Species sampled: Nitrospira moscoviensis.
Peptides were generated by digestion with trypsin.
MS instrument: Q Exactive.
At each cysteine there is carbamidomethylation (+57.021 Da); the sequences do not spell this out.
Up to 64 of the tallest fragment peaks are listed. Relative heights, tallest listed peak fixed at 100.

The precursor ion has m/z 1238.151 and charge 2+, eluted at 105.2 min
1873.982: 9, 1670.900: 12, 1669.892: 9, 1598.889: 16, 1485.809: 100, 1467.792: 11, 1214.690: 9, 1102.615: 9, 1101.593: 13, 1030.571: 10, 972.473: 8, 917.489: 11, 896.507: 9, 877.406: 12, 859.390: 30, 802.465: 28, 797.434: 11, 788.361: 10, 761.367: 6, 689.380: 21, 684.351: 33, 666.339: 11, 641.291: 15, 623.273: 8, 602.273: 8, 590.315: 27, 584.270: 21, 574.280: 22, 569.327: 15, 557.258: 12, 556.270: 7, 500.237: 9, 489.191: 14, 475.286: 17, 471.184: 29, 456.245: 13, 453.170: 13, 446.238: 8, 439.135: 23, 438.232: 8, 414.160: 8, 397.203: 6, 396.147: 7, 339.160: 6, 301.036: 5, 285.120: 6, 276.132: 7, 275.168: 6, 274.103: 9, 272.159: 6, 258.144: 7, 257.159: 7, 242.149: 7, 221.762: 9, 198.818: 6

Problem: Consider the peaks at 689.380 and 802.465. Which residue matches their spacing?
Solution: The observed gap, 113.085, agrees with the residue mass of leucine or isoleucine (L/I), 113.084.

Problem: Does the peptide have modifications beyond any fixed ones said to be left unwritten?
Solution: No reportable modification.

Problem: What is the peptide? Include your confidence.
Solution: TGGSEGIGFAIPSSIALDIVDSLQK
Confidence: firm

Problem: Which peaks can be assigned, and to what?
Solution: {"int LQ": 242.149, "y2-H2O": 257.159, "y2-NH3": 258.144, "int SIA": 272.159, "int GSE": 274.103, "y2": 275.168, "int GFA": 276.132, "b4-H2O": 285.120, "b5-H2O": 414.160, "int PSSIA": 456.245, "b6-H2O": 471.184, "y4": 475.286, "b6": 489.191, "int PSSIAL": 569.327, "a7": 574.280, "b7-H2O": 584.270, "y5": 590.315, "b7": 602.273, "b8-H2O": 641.291, "y6": 689.380, "b9-H2O": 788.361, "y7": 802.465, "b10-H2O": 859.390, "b10": 877.406, "y8": 917.489, "b11-H2O": 972.473, "y9": 1030.571, "y11": 1214.690, "y14-H2O": 1467.792, "y14": 1485.809, "y15": 1598.889}

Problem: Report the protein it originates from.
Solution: Putative periplasmic serine endoprotease DegP-like (htrA, A0A0K2GGK4), residues 258 to 282.

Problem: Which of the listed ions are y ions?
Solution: y2, y4, y5, y6, y7, y8, y9, y11, y14 and y15.

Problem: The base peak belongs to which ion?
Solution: Identity of m/z 1485.809: y14 - the last 14 residues (PSSIALDIVDSLQK), charge 1+.